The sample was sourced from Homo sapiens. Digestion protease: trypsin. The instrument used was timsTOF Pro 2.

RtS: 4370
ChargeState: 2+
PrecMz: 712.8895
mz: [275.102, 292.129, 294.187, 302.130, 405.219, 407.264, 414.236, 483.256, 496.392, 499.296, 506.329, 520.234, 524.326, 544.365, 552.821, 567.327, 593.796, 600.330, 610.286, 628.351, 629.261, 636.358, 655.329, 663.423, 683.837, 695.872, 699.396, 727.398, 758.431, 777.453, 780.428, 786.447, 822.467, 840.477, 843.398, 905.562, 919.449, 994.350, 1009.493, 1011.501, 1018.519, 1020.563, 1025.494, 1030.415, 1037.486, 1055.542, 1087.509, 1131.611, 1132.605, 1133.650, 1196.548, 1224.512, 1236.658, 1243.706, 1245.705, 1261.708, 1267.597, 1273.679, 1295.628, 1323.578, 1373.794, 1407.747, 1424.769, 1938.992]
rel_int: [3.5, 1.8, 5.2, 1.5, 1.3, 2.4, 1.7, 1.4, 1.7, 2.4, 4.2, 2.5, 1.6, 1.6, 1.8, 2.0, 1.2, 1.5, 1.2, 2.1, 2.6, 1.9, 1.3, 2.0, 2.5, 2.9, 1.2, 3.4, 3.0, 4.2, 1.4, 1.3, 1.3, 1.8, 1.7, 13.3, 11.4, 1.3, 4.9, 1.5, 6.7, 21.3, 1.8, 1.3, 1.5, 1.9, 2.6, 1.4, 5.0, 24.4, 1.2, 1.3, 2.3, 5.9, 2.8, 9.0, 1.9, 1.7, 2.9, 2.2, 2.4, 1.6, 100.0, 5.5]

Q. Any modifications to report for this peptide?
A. Modifications to report: none.

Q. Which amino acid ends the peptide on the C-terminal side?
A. The residue is lysine (K).

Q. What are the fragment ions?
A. 275.10 b2-NH3, 292.13 b2, 294.19 y2, 405.22 b3, 407.26 y3, 506.33 y4, 520.23 b4, 567.33 y10^2+, 777.45 y7, 905.56 y8, 919.45 b8, 1018.52 b9, 1020.56 y9, 1131.61 b10, 1133.65 y10, 1243.71 y11-H2O, 1261.71 y11, 1424.77 parent

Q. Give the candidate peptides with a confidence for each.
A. YQLDKDGVVLFK
P(correct): 99%
Other candidates: none

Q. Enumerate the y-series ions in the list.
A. y2, y3, y4, y7, y8, y9, y10 and y11.